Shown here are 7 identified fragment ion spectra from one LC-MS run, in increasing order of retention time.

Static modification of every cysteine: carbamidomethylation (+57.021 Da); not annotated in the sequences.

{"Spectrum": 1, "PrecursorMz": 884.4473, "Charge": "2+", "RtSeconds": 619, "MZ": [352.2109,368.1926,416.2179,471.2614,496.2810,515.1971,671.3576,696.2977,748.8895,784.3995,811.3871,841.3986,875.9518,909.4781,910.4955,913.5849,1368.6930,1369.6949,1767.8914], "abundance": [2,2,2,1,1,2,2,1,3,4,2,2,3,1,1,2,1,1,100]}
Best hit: AEAKPAAQAAPASSTGPDK
Probability: 0.90
Peak annotations: y4 (416.2179) | y15 (1368.6930) | y16++ +K (748.8895) | y17++ +A (784.3995) | b10 (909.4781) | b18++ (811.3871) | y9-H2O (841.3986) | precursor (1767.8914) | y15 M+1 (1369.6949)

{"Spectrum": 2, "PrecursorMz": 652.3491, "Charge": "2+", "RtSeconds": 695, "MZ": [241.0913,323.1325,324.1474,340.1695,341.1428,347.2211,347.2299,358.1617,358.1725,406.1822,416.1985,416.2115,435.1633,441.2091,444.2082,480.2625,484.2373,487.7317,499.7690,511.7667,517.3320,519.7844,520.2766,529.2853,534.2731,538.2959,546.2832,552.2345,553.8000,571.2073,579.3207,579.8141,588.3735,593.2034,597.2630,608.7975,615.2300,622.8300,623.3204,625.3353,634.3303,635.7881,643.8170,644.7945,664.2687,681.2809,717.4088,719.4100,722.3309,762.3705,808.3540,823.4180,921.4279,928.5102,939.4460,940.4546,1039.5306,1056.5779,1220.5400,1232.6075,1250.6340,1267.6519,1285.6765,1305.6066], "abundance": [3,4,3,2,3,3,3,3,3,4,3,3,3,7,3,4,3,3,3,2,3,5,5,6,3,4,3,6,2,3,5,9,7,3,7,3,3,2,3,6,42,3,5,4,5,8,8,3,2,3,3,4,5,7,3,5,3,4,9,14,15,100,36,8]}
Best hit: QTQTQEAGIISK
Probability: 0.90
Peak annotations: y3 +ISK (347.2299) | y5 +GI (517.3320) | y6 +A (588.3735) | y7 +E (717.4088) | b3 +QTQ (358.1725) | y9-H2O (928.5102) | y10-H2O (1056.5779) | y10-NH3++ (529.2853) | y11-H2O++ (579.3207) | b3-NH3 (341.1428) | b4-H2O (441.2091) | b9-H2O (939.4460)

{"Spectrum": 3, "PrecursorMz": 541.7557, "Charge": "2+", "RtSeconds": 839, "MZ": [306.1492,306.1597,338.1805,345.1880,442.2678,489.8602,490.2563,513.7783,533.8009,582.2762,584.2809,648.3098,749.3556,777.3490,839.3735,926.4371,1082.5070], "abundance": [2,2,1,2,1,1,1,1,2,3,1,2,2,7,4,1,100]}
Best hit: SREQFEMR
Probability: 0.90
Peak annotations: y2 +MR (306.1597) | y4 +FE (582.2762) | y6 +EQ (839.3735) | b5 (648.3098) | b6 +E (777.3490) | a3 (345.1880) | a6 (749.3556) | precursor (1082.5070)

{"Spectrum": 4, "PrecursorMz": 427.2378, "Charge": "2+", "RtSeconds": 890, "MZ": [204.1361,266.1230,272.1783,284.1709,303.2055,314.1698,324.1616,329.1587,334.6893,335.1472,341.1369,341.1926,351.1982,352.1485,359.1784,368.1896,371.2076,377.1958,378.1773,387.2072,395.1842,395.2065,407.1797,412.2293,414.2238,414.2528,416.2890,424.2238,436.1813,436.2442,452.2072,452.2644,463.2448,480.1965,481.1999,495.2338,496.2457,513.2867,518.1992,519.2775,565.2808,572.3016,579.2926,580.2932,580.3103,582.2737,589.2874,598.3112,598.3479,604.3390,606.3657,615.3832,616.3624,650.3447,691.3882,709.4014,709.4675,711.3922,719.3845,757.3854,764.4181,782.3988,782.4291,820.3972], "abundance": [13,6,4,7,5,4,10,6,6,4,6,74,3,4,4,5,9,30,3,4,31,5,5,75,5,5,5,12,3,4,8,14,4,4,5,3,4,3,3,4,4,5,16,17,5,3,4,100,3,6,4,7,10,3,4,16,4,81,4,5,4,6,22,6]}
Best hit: AALWAHGK
Probability: 0.99
Peak annotations: y2 +GK (204.1361) | y3 +H (341.1926) | y4 +A (412.2293) | y5 +W (598.3112) | y6 +L (711.3922) | y7 +A (782.4291) | b5 (513.2867) | b6 +H (650.3447) | y3-NH3 (324.1616) | y4-NH3 (395.2065) | internal AHG (266.1230) | internal ALW (371.2076) | internal WAH (395.1842) | internal WAHG (452.2072)

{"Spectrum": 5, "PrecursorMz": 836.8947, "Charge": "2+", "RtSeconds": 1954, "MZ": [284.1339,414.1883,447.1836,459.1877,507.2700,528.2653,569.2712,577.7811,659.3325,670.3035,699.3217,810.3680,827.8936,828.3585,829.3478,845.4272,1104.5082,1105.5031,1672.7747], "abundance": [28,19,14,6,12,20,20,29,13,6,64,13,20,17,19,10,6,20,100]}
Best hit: WPADVYLEGSDQHR
Probability: 0.90
Peak annotations: y6 (699.3217) | y7 +E (828.3585) | y9 +YL (1104.5082) | b2 +WP (284.1339) | b5 +ADV (569.2712) | b7 +YL (845.4272) | precursor-H2O++ (827.8936) | precursor (1672.7747)

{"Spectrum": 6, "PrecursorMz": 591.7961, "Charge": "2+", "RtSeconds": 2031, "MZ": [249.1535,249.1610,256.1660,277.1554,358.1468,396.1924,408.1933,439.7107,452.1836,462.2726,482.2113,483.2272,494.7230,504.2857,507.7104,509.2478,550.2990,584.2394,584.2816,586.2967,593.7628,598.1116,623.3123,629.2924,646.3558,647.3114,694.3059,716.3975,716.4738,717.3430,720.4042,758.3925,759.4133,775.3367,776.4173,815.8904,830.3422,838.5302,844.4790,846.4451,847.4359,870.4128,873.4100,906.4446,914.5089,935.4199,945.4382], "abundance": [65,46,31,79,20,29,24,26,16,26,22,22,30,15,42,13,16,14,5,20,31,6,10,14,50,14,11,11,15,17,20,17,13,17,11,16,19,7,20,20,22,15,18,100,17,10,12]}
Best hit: YIMEPSPFAK
Probability: 0.90
Peak annotations: y4 (462.2726) | y6 +PS (646.3558) | y8 +ME (906.4446) | b2 +YI (277.1554) | b3 +M (408.1933) | a2 (249.1610) | internal MEP (358.1468)

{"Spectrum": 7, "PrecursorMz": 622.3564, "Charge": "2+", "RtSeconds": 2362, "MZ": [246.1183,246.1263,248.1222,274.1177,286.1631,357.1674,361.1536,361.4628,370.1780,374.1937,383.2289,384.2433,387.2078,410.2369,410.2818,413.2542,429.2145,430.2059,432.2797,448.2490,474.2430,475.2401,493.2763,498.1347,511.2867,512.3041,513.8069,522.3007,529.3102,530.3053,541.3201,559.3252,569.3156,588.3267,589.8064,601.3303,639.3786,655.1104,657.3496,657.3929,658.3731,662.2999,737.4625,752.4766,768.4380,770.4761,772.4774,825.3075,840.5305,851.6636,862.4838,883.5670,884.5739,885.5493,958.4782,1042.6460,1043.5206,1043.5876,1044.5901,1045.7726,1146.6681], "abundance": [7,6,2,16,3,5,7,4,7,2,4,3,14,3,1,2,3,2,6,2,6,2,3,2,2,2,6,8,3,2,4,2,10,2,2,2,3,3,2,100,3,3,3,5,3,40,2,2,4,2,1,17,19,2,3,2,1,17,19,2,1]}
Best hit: TVCLLPQALTK
Probability: 0.99
Peak annotations: y4 (432.2797) | y6 +PQ (657.3929) | y7 +L (770.4761) | y8 +L (883.5670) | y9 +C (1043.5876) | y9++ (522.3007) | b3 +TVC (361.1536) | b4 +L (474.2430) | y6-H2O (639.3786) | y7-H2O (752.4766) | b5-H2O (569.3156) | internal CLL (387.2078) | internal LPQA (410.2369) | internal PQALT (511.2867) | y9 M+1 (1044.5901)

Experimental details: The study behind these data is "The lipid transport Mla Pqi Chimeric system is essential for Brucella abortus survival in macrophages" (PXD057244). The sample comes from Brucella abortus. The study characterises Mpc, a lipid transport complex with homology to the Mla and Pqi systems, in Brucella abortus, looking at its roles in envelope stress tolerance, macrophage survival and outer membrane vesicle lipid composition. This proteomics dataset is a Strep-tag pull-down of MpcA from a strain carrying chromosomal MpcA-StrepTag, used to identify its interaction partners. Experimental condition: material: cell lysate; extract: Strep-tag affinity pull-down of MpcA (MagStrep XT beads). Protease for the digest: trypsin. Tandem mass spectra were obtained on timsTOF Pro.